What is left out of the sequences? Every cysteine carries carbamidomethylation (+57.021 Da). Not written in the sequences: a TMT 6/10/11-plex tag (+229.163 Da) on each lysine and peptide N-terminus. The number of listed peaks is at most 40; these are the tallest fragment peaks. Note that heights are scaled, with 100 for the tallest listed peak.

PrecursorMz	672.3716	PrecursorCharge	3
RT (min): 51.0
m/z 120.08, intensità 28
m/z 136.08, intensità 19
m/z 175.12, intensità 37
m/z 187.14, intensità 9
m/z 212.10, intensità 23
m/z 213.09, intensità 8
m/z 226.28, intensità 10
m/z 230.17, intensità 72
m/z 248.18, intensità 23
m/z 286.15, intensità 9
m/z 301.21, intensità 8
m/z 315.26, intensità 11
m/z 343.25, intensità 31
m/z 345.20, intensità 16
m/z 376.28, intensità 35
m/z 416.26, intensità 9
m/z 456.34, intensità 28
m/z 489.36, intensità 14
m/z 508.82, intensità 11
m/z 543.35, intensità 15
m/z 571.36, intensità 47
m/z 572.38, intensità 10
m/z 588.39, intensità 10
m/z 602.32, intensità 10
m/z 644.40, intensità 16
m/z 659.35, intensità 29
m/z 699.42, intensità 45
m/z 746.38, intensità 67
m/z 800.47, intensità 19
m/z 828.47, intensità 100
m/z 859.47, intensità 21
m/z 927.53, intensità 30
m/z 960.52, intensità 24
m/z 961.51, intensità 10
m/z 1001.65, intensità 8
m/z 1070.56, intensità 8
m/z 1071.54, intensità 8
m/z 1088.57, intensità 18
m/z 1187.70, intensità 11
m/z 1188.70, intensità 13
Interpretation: IIDQEVQTLSGGELQR, 99%
Mods: only the fixed ones; Elemental formula: C83[13C]4H148N23[15N]O30; Error: +1.6 ppm; Backbone bonds with an ion: 13 of 15; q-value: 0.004; Source protein: ATP-binding cassette sub-family E member 1 (ABCE1, P61221); Species: Homo sapiens; Precursor neutral mass: 2014.093 Da; Termini: one end was not made by the enzyme; Order taken from the database: G12-E13, L14-Q15
Identified fragments: 175.12 is y1 | 230.17 is tag ion | 286.15 is y2-NH3 | 315.26 is a1 | 343.25 is b1 | 416.26 is y3 | 456.34 is b2 | 571.36 is b3 | 602.32 is y5 | 659.35 is y6 | 699.42 is b4 | 746.38 is y7 | 800.47 is a5 | 828.47 is b5 | 859.47 is y8 | 927.53 is b6 | 960.52 is y9 | 1070.56 is y10-H2O | 1071.54 is y10-NH3 | 1088.57 is y10

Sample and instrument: Sample organism: Homo sapiens. The sample: strain: SaOS-2; material: osteosarcoma cells; tmt mix: MST4 overexpression and empty vector control, three replicates each. The digest was prepared with trypsin. MS instrument: Orbitrap Fusion | fragmentation: HCD.